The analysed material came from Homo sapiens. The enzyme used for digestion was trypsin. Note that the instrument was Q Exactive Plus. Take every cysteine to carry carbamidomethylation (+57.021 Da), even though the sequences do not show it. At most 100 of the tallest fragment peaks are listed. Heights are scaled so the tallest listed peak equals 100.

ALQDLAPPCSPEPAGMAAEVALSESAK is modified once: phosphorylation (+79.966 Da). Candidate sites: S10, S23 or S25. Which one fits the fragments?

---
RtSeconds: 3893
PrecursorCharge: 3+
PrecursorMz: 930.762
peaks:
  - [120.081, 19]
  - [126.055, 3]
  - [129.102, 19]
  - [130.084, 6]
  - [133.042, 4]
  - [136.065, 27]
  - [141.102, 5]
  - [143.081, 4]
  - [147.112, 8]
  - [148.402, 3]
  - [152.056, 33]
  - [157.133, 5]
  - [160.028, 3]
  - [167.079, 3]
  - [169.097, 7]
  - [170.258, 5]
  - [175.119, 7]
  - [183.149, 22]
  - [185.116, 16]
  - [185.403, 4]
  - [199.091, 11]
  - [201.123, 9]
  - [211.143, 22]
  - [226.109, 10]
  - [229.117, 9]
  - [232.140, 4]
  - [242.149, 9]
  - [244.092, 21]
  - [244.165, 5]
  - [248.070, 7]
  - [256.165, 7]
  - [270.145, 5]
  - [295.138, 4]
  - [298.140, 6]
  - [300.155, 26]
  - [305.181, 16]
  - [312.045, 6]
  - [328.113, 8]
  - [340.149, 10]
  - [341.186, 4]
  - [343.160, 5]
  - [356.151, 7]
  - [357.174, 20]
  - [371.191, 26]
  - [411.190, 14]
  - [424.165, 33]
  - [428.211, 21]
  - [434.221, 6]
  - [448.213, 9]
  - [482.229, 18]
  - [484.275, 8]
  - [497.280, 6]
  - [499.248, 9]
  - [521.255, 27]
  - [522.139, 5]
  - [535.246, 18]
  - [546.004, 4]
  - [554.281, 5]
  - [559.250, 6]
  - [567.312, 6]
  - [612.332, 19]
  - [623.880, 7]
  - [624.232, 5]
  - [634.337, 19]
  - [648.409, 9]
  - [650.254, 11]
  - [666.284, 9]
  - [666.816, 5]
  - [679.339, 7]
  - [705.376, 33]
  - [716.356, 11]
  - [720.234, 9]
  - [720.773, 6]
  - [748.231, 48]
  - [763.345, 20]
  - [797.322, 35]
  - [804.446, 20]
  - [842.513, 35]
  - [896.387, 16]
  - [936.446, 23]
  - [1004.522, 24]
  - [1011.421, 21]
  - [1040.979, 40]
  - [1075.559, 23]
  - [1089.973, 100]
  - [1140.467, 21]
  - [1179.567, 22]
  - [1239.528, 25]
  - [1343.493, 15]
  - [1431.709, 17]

So it is S10: ALQDLAPPCS[Phospho]PEPAGMAAEVALSESAK. The fragment evidence, y5 at 521.255, y7 at 705.376 and y10 at 1004.522, agrees with S10 but not with S23. Looking at y5 at 521.255, y7 at 705.376 and y10 at 1004.522, the match is with S10, not with S25.

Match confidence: confident, 98%
Ion assignments:
ion	m/z
y21 2+	1089.973
PPCS[Phospho]PE internal	748.231
y21-H3PO4 2+	1040.979
y7	705.376
y5	521.255
DLA internal	300.155
AAEV internal	371.191
y10	1004.522
y11	1075.559
b4	428.211
y8	804.446
LQD internal	357.174
b6	612.332
y1-H2O	129.102
y6	634.337
y15	1431.709
y3	305.181
b4-NH3	411.190
y15 2+	716.356
y2-NH3	201.123
y1	147.112
y1-NH3	130.084
y4	434.221
EPA internal	298.140
PPCS[Phospho] internal	522.139
a2	157.133
immonium C(cam)	133.042